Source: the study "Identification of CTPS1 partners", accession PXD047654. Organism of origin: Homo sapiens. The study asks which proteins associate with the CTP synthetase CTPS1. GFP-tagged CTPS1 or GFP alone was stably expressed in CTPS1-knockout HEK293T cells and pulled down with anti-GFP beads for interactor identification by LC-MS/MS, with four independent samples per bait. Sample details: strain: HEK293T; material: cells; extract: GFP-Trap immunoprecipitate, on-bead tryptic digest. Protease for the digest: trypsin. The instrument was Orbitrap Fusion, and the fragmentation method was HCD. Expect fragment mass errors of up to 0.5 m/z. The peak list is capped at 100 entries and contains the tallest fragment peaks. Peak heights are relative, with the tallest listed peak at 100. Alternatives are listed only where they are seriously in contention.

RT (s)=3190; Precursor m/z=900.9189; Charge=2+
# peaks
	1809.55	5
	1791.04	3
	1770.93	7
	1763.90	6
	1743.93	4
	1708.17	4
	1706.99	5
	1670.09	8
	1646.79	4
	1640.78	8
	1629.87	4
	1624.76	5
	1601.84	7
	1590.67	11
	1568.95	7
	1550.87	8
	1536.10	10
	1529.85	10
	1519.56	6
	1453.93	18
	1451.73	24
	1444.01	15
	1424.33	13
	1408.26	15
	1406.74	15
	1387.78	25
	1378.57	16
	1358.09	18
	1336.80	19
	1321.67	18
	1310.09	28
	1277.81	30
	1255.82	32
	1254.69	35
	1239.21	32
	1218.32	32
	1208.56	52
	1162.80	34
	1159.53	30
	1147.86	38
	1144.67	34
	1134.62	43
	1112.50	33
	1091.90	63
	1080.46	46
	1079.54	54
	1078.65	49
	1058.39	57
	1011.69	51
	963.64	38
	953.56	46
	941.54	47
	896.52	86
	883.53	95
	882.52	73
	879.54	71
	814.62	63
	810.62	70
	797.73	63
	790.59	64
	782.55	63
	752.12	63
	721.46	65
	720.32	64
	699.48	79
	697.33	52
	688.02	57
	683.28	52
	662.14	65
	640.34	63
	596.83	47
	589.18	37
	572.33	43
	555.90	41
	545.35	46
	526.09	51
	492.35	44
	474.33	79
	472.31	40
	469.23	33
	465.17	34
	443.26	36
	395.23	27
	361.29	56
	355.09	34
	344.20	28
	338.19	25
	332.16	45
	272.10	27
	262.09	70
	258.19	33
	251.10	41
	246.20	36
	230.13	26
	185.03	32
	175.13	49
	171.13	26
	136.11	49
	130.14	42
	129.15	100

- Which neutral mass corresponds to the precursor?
  1799.823 Da, which is the difference m/z − 1.00728 multiplied by 2.

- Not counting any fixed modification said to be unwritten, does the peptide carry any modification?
  Yes, the peptide is modified: oxidation on M10.

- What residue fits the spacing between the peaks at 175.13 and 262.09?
  The spacing of 86.96 matches serine (S), whose residue mass is 87.03.

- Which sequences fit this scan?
  YSVDQENNMM[Oxidation]VLVSR
P(correct): 85%
Runners-up: YSVDQENNM[Oxidation]MVLVSR, 15%

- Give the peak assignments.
  175.13  y1+
251.10  b2+
262.09  y2+
332.16  b3-H2O+
344.20  y3-NH3+
361.29  y3+
465.17  b4+
474.33  y4+
720.32  y6+
1079.54  y9+
1080.46  y9+ isotope
1208.56  y10+
1336.80  y11+
1451.73  y12+
1550.87  y13+

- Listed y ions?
  y1, y2, y3, y4, y6, y9, y10, y11, y12 and y13.

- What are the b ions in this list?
  b2 and b4.

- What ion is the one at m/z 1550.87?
  The annotation at m/z 1550.87 is y13+, which stands for the last 13 residues (VDQENNMMVLVSR), charge 1+.